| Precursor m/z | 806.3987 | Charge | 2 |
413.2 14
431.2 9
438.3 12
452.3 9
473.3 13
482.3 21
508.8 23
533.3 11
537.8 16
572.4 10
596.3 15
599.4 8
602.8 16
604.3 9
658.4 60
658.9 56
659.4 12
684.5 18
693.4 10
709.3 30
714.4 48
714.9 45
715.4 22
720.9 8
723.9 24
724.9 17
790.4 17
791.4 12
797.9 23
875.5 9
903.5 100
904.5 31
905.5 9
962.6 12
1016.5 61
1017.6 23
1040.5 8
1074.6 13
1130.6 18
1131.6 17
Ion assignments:
ion	m/z
y5	596.3
y6	709.3
b5	533.3
b6	604.3
b8	790.4
b9	903.5
b9++	452.3
b10	1016.5
b10++	508.8
b13++	658.4
b14++	723.9
a9 or y8-H2O	875.5
b9 isotope	904.5
b10 isotope	1017.6
Leading candidate: HAPQVADAILGNQMF, 99%
Mods: none; Elemental formula: C71H110N20O21S; Calculated mass: 1610.7875 Da; Precursor mass error: -2.9 ppm; Protein's organism: Homo sapiens

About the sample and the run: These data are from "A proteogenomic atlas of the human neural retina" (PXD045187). Sample from Homo sapiens. Sample details: material: neural retina; clinical group: healthy (no visual impairment). Proteins were digested with chymotrypsin. MS instrument: timsTOF Pro 2. Low-resolution MS/MS; allow 0.5 m/z on fragment masses.